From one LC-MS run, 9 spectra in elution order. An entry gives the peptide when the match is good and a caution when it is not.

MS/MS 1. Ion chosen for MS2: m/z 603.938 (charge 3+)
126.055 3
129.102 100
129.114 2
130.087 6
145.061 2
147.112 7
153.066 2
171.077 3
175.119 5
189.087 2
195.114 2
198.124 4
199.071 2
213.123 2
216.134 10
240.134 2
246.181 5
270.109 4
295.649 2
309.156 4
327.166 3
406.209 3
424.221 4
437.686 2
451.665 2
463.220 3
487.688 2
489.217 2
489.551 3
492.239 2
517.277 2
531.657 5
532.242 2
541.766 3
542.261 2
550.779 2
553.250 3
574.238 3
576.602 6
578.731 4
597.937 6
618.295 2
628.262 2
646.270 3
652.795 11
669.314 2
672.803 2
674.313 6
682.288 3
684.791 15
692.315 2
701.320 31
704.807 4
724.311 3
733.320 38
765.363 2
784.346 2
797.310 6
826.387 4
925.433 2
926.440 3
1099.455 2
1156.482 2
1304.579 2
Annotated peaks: 129.102 y1-H2O | 130.087 y1-NH3 | 147.112 y1 | 189.087 a2 | 199.071 b2-H2O | 246.181 y2 | 327.166 b3-H2O | 424.221 b4-H2O | 489.217 y12^3+ | 489.551 y12^3+ iso1 | 553.250 y4 | 597.937 parent-H2O^3+ | 618.295 y5-CH4SO | 652.795 y11-CH4SO^2+ | 669.314 PPD[Carbamidomethyl]SSK internal | 682.288 y5 | 684.791 y11^2+ | 701.320 y12-CH4SO^2+ | 724.311 y12-H2O^2+ | 733.320 y12^2+ | 797.310 y6 | 1099.455 y9 | 1304.579 y11-CH4SO
Sequence: ESKPPD[Carbamidomethyl]SSKDEC[Carbamidomethyl]M[Oxidation]VK
Est. probability: 45%
Lower-ranked matches: ESKPPDSSK[Carbamidomethyl]DEC[Carbamidomethyl]M[Oxidation]VK, 20%
Precursor neutral mass: 1808.792 Da

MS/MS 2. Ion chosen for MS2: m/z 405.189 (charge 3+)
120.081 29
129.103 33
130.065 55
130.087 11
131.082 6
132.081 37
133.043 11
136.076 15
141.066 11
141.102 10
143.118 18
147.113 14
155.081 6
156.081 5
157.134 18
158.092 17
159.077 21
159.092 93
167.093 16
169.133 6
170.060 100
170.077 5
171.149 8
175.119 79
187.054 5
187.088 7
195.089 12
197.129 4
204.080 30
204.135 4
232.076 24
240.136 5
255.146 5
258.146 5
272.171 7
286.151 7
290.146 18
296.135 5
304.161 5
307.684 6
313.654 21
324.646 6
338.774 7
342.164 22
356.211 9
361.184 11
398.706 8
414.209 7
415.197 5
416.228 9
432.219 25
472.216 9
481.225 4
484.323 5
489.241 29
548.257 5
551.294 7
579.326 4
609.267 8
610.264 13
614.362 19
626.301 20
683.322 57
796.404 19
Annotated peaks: 133.043 immonium C(cam) | 158.092 y1-NH3 | 159.092 immonium W | 175.119 y1 | 286.151 y2-H2O | 304.161 y2 | 313.654 y4^2+ | 342.164 y5^2+ | 398.706 y6^2+ | 414.209 y3-H2O | 415.197 y3-NH3 | 432.219 y3 | 626.301 y4 | 683.322 y5 | 796.404 y6
Sequence: WC[Carbamidomethyl]AIGH[Carbamidomethyl]QER
Est. probability: 70%
Lower-ranked matches: none found
Precursor neutral mass: 1212.545 Da

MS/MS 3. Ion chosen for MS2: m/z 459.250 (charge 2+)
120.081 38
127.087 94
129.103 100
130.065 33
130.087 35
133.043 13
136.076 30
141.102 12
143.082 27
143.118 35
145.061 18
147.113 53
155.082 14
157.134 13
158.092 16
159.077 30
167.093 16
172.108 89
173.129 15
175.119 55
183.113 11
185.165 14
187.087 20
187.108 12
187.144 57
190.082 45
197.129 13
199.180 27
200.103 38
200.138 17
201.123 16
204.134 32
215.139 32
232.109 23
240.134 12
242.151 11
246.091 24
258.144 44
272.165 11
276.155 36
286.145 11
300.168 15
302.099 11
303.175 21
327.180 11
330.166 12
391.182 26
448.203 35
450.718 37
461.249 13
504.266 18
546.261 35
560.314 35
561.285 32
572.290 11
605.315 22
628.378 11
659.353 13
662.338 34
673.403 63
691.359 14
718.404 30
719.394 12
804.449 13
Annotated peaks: 129.103 y1-H2O | 130.087 y1-NH3 | 147.113 y1 | 172.108 a2 | 200.103 b2 | 258.144 y2-H2O | 276.155 y2 | 330.166 TID internal | 391.182 y3 | 504.266 y4 | 605.315 y5 | 718.404 y6
Sequence: [Carbamidomethyl]-AALTIDEK
Est. probability: 70%
Lower-ranked matches: none found
Precursor neutral mass: 916.485 Da

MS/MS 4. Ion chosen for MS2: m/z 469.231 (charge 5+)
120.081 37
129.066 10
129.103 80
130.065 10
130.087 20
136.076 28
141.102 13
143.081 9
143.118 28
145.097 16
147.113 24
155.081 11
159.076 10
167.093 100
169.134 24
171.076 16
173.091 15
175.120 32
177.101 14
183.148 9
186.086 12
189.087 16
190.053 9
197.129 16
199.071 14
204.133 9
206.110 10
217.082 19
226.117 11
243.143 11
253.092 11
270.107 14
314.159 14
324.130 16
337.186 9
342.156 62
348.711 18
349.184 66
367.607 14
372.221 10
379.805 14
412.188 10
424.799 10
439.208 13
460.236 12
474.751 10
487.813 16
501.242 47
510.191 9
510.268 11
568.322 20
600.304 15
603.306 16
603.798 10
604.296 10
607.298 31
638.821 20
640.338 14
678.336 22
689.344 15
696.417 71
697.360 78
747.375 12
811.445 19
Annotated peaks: 120.081 immonium F | 129.103 y1-H2O | 130.087 y1-NH3 | 147.113 y1 | 167.093 a1 | 226.117 PGA internal | 314.159 a2 | 324.130 DAH internal | 337.186 PPAA internal | 342.156 b2 | 348.711 y7^2+ | 372.221 y4 | 439.208 b3 | 474.751 y9^2+ | 510.268 y10^2+ | 603.306 y12^2+ | 607.298 b5 | 638.821 y13^2+ | 678.336 b6 | 689.344 y14^2+ | 696.417 y7 | 811.445 y8
Sequence: [Carbamidomethyl]-HFPPAAATDTAADAHDPARPGAK
Est. probability: 45%
Lower-ranked matches: H[Carbamidomethyl]FPPAAATDTAADAHDPARPGAK, 30%
Precursor neutral mass: 2341.119 Da

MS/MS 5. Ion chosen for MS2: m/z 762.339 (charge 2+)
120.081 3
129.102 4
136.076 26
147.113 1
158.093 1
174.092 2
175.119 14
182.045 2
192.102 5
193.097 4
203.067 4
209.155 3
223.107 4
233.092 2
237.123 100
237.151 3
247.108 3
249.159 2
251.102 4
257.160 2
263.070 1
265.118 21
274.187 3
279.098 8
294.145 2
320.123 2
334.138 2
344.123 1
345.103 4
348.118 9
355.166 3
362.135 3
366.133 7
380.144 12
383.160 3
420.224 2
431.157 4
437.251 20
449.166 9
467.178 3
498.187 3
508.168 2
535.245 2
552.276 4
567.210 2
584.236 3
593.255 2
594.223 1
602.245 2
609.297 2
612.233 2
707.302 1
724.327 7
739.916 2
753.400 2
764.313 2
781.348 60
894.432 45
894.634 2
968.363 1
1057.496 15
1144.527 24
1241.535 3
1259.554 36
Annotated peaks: 136.076 immonium Y | 158.093 y1-NH3 | 175.119 y1 | 203.067 DS internal | 223.107 SY-CO internal | 233.092 SY-H2O internal | 237.123 a2 | 247.108 b2-H2O | 251.102 SY internal | 257.160 y2-NH3 | 265.118 b2 | 274.187 y2 | 279.098 YD internal | 345.103 GD[Carbamidomethyl]D internal | 348.118 YDS-H2O internal | 362.135 b3-H2O | 366.133 YDS internal | 380.144 b3 | 420.224 y3-NH3 | 437.251 y3 | 449.166 b4-H2O | 467.178 b4 | 508.168 GD[Carbamidomethyl]DY internal | 535.245 y4-NH3 | 552.276 y4 | 612.233 b5-H2O | 707.302 y5-NH3 | 724.327 y5 | 781.348 y6 | 894.432 y7 | 1057.496 y8 | 1144.527 y9 | 1241.535 y10-H2O | 1259.554 y10
Sequence: TYDSYLGD[Carbamidomethyl]DYVR
Est. probability: 65%
Lower-ranked matches: TYDSYLGDD[Carbamidomethyl]YVR, 10%
Precursor neutral mass: 1522.663 Da

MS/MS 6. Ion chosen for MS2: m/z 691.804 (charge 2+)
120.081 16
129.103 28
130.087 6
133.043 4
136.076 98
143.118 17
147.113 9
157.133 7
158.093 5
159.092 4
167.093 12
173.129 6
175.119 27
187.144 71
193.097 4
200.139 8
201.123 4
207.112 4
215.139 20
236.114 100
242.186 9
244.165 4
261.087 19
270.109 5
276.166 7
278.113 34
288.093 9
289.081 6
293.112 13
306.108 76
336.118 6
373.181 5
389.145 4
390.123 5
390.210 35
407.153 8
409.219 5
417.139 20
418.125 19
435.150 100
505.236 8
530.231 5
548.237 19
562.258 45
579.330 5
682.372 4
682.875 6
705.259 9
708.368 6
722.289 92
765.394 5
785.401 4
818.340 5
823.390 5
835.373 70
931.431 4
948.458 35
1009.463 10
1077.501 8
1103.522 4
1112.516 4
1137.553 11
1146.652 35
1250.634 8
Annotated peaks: 133.043 immonium C(cam) | 136.076 immonium Y | 158.093 y1-NH3 | 175.119 y1 | 276.166 y2 | 278.113 a2 | 289.081 b2-NH3 | 293.112 YE internal | 306.108 b2 | 373.181 y3-NH3 | 390.210 y3 | 407.153 a3 | 417.139 b3-H2O | 418.125 b3-NH3 | 435.150 b3 | 505.236 y4 | 548.237 b4 | 562.258 y5 | 705.259 y6-NH3 | 722.289 y6 | 818.340 y7-NH3 | 835.373 y7 | 931.431 y8-NH3 | 948.458 y8 | 1077.501 y9
Sequence: [Formyl]-NYELLC[Carbamidomethyl]GDNTR
Est. probability: 75%
Lower-ranked matches: none found
Precursor neutral mass: 1381.593 Da

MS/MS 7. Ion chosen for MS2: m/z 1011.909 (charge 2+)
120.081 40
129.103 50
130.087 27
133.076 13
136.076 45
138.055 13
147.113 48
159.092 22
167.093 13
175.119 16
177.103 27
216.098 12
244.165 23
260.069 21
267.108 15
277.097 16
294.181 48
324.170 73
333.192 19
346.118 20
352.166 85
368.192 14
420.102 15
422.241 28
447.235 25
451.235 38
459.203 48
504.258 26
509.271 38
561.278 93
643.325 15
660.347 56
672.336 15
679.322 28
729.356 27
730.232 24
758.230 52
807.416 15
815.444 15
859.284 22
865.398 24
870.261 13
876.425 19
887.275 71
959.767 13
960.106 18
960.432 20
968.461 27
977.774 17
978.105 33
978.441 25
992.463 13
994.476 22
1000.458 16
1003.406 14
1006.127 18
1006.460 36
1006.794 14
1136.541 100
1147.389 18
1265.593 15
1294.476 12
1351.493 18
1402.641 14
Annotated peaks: 120.081 immonium F | 129.103 y1-H2O | 130.087 y1-NH3 | 136.076 immonium Y | 147.113 y1 | 216.098 SGA internal | 260.069 b2 | 294.181 y2 | 420.102 b3 | 422.241 y4 | 509.271 y5 | 672.336 y6 | 729.356 y7 | 758.230 b6 | 859.284 a7 | 870.261 b7-NH3 | 876.425 y8 | 887.275 b7 | 1003.406 parent-NH3^2+ | 1136.541 y10 | 1147.389 b9 | 1265.593 y11 | 1294.476 b10 | 1351.493 b11 | 1402.641 y12
Sequence: [Formyl]-C[Carbamidomethyl]AC[Carbamidomethyl]SNHEPYFGYSGAFK
Est. probability: 70%
Lower-ranked matches: none found
Precursor neutral mass: 2021.803 Da

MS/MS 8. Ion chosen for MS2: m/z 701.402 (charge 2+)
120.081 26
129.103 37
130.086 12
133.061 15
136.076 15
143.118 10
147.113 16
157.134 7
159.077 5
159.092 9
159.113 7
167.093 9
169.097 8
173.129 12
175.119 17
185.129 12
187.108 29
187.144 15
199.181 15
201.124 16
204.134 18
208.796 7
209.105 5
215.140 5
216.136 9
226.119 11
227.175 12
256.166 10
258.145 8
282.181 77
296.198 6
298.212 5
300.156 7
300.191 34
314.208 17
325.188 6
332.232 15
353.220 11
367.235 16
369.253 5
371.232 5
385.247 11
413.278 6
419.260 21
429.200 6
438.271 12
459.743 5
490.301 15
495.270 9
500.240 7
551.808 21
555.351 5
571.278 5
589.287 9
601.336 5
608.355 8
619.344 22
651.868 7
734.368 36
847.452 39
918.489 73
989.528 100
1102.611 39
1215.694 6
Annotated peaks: 129.103 y1-H2O | 130.086 y1-NH3 | 147.113 y1 | 157.134 LA-CO internal | 159.077 AS internal | 159.113 a2 | 169.097 b2-H2O | 173.129 SI-CO internal | 185.129 LA internal | 187.108 b2 | 199.181 IL-CO internal | 201.124 SI internal | 227.175 IL internal | 256.166 LAA internal | 282.181 b3-H2O | 296.198 SIL-H2O internal | 298.212 ILA internal | 300.156 AID internal | 300.191 b3 | 314.208 SIL internal | 332.232 y2 | 369.253 ILAA internal | 385.247 SILA internal | 413.278 b4 | 419.260 y3 | 429.200 AIDE internal | 459.743 y8^2+ | 490.301 y4 | 495.270 y9^2+ | 551.808 y10^2+ | 555.351 b6 | 601.336 y5-H2O | 608.355 y11^2+ | 619.344 y5 | 651.868 y12^2+ | 734.368 y6 | 847.452 y7 | 918.489 y8 | 989.528 y9 | 1102.611 y10 | 1215.694 y11
Sequence: VSILAAIDEASK[Carbamidomethyl]K
Est. probability: 75%
Lower-ranked matches: none found
Precursor neutral mass: 1400.789 Da

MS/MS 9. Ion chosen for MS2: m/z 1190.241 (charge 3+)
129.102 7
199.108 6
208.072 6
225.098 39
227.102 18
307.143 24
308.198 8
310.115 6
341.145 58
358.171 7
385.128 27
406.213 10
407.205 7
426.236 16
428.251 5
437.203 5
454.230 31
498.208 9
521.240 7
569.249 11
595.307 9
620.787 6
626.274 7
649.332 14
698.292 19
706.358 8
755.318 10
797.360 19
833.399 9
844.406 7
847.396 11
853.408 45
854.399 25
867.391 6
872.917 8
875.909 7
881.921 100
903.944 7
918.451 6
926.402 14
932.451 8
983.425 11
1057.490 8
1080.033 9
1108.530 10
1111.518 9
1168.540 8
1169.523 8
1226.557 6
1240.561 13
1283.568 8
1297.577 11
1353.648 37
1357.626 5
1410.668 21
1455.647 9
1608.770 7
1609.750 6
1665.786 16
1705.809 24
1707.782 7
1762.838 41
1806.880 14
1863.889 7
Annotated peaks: 129.102 y1-H2O | 199.108 PE-CO internal | 225.098 b2 | 227.102 PE internal | 307.143 y2 | 308.198 LPP internal | 341.145 PEN internal | 385.128 b3 | 406.213 y3 | 428.251 KDAI internal | 454.230 IPEN internal | 498.208 b4 | 521.240 y4 | 569.249 b5 | 595.307 PPLTAD internal | 620.787 b11^2+ | 649.332 y5 | 698.292 b6 | 797.360 b7 | 833.399 y14^2+ | 847.396 b15^2+ | 872.917 y15-H2O^2+ | 881.921 y15^2+ | 903.944 b16^2+ | 926.402 b8 | 1108.530 y19^2+ | 1168.540 y9 | 1169.523 b10 | 1240.561 b11 | 1283.568 y10 | 1353.648 b12 | 1455.647 y12 | 1665.786 y14 | 1762.838 y15 | 1806.880 b16
Sequence: SHC[Carbamidomethyl]IAEVEKDAIPENLPPLTADFAED[Carbamidomethyl]KDVC[Carbamidomethyl]K
Est. probability: 25%
Lower-ranked matches: SHC[Carbamidomethyl]IAEVEKDAIPENLPPLTAD[Carbamidomethyl]FAEDKDVC[Carbamidomethyl]K, 25%; SHC[Carbamidomethyl]IAEVEKDAIPENLPPLTADFAE[Carbamidomethyl]DKDVC[Carbamidomethyl]K, 15%
Precursor neutral mass: 3567.701 Da

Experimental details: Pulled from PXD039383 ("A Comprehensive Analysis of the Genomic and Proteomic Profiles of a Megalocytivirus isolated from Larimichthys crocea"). Sample origin: Megalocytivirus sp. Genome sequencing and label-free proteomics of a megalocytivirus strain isolated from large yellow croaker, aimed at cataloguing the viral proteins. One run analyses the supernatant of virus-infected MFF-1 cells and one analyses sucrose-gradient purified virions. Sample details: strain: FD201807; material: supernatant of virus-infected cells; genome: OQ475017. Enzyme: trypsin. Measured on Q Exactive HF (HCD).